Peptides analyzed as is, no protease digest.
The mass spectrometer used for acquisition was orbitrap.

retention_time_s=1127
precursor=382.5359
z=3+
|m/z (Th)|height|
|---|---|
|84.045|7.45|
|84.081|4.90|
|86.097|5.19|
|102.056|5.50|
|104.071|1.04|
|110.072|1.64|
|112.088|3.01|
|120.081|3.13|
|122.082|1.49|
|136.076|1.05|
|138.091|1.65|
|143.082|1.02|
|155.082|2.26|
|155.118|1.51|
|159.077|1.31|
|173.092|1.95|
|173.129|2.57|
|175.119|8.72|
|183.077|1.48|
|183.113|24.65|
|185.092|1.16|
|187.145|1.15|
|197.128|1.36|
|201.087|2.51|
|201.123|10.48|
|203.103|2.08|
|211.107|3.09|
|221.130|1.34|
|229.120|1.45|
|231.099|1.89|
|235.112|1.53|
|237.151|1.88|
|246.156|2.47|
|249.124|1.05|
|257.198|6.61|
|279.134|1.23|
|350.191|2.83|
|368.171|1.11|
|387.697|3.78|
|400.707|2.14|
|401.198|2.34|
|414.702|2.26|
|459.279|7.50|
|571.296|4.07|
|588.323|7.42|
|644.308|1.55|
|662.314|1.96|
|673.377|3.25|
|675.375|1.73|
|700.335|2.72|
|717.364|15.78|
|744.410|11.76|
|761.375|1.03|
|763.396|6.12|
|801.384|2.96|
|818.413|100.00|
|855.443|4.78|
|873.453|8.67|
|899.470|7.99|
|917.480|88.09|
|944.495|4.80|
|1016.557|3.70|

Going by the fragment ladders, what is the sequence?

Precursor: m/z 382.5359; charge: 3+; neutral mass: 1144.586 Da.

y series read C-terminus first; origin at water plus a proton (19.018):
y1 175.119: +156.101 = R
y3 459.279: +284.160 = possibly Q + R (order not shown)
y4 588.323: +129.044 = E
y5 717.364: +129.041 = E
y6 818.413: +101.049 = T
y7 917.480: +99.067 = V
y8 1016.557: +99.077 = V
Gap from the last y ion to MH+: 129.04 = E

Combined: EVVTEE[284.160]R. These steps give only the mass of each gap.

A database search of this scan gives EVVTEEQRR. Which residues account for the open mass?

The gap of 284.160 is QR, calculated 284.160.
The whole peptide comes to 1144.584 Da, against 1144.586 measured.

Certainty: 99%
Peak labels:
175.12  y1
459.28  y3
588.32  y4
717.36  y5
818.41  y6
917.48  y7
1016.56  y8
229.12  b2
571.30  y4-17
700.34  y5-17
801.38  y6-17
400.71  y6-18^2
401.20  y6-17^2
899.47  y7-18
211.11  b2-18
102.06  a1
201.12  a2
203.10  TE-28 internal
231.10  TE internal
84.05  imm. E-18
112.09  imm. R-17
Likely interfering peptide: EAAEAAEARAR, charge 3, m/z 382.19; its peaks: b2 201.09, y2 246.16, y6 673.38, y7 744.41, y8 873.45, y9 944.50